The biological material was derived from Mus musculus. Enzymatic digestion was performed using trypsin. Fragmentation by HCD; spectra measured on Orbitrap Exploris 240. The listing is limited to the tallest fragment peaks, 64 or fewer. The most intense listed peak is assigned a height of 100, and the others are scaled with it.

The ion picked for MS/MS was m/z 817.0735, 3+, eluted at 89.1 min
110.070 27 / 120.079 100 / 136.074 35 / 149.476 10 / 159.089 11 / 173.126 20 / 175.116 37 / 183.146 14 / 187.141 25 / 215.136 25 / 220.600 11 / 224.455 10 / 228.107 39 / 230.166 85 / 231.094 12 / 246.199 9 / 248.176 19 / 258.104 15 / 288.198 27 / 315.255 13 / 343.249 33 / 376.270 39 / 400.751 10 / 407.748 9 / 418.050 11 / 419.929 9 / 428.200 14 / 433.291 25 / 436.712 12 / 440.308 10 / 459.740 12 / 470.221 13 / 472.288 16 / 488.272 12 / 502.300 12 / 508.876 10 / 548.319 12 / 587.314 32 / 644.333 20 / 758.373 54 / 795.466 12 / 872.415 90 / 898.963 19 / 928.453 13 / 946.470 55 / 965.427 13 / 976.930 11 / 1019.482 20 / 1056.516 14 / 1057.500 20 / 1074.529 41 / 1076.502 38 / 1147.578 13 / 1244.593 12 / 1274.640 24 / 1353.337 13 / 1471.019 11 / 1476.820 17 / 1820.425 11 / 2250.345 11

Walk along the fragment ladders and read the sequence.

The uncharged mass of the precursor at m/z 817.0735 (3+) is 2448.199 Da.

y series, reading in from the C-terminus, initial value water plus a proton (19.018):
y1 175.116: +156.098 = R
y2 288.198: +113.082 = L/I
y4 488.272: +200.074 = a gap (could be A + E, in either order)
y 946.470: +458.198 = an unresolved gap
y 1074.529: +128.059 = Q
y 1274.640: +200.111 = a gap (could be L/I + S, or T + V, in either order)
From the final y ion to the full peptide (MH+): 1174.57 = an unresolved gap

Series: b; read from: N-terminus; start: a proton (1.007):
b1 343.249: +342.242 = L/I with the terminal +229.16
b2 472.288: +129.039 = E
b3 587.314: +115.026 = D
b4 644.333: +57.019 = G
b5 758.373: +114.040 = N
b6 872.415: +114.042 = N
b7 1019.482: +147.067 = F
b8 1076.502: +57.020 = G

Given the precursor mass, the b ion at 1076.502 and the y ion at 1274.640 break bonds that are 99.07 apart: V

Result: [+229.1629]-LEDGNNFGV[200.111]Q[458.198][200.074]LR, incomplete where a mass is shown. Mass does not tell L from I, so L stands for either.

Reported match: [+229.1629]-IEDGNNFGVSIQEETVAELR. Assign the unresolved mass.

- SI: calculated 200.116, observed 200.111
- EETV: calculated 458.201, observed 458.198
- AE: calculated 200.080, observed 200.074
Whole peptide: calculated 2448.234 Da, measured 2448.199.

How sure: 99%
Fragment matches: 120.079 (imm F), 175.116 (y1), 230.166 (whole tag), 231.094 (int(ET)), 258.104 (int(QE)), 288.198 (y2), 315.255 (a1), 343.249 (b1), 472.288 (b2), 488.272 (y4), 587.314 (b3), 644.333 (b4), 758.373 (b5), 872.415 (b6), 928.453 (y8-H2O), 946.470 (y8), 1019.482 (b7), 1056.516 (y9-H2O), 1057.500 (y9-NH3), 1074.529 (y9), 1076.502 (b8), 1244.593 (b10-H2O), 1274.640 (y11)